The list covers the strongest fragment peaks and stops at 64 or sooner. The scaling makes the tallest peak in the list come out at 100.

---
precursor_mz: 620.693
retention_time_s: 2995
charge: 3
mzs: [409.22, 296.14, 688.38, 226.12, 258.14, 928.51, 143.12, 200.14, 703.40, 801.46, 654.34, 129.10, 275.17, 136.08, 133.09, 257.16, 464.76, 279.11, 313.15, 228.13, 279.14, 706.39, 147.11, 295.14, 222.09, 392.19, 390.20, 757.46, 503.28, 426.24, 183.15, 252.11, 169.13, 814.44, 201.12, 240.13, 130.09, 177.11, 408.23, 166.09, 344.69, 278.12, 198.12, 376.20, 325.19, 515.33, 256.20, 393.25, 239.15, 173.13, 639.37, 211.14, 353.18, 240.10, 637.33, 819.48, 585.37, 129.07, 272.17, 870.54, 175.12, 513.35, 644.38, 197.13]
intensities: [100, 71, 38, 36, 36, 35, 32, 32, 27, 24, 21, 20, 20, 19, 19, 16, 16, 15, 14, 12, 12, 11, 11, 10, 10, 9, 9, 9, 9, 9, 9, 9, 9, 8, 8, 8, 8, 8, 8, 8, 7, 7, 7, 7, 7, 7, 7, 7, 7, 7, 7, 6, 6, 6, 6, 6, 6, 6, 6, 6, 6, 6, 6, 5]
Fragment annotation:
* 129.10 = y(1)-H2O
* 130.09 = y(1)-NH3
* 147.11 = y(1)
* 173.13 = LS-CO internal
* 183.15 = LP-CO internal
* 198.12 = PQ-CO internal
* 201.12 = LS internal
* 211.14 = LP internal
* 226.12 = PQ internal
* 257.16 = y(2)-H2O
* 258.14 = y(2)-NH3
* 275.17 = y(2)
* 278.12 = b(2)-H2O
* 295.14 = PQS-H2O internal
* 296.14 = b(2)
* 313.15 = PQS internal
* 344.69 = b(6)-H2O²⁺
* 390.20 = y(3)
* 409.22 = b(3)
* 426.24 = LPQS internal
* 464.76 = y(8)²⁺
* 503.28 = y(4)
* 654.34 = PQSLLD internal
* 688.38 = b(6)-H2O
* 703.40 = y(6)
* 706.39 = b(6)
* 801.46 = b(7)-H2O
* 814.44 = y(7)-NH3
* 819.48 = b(7)
* 928.51 = y(8)
Interpretation: (+57.02)-THLPLSLLPQSLLDQK, probability 0.55; or TH(+57.02)LPLSLLPQSLLDQK, probability 0.15
These differ only in where the modification sits.

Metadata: Conditions of this sample: genotype: wild type. Proteins were cut into peptides with trypsin. Ion dissociation was performed by HCD.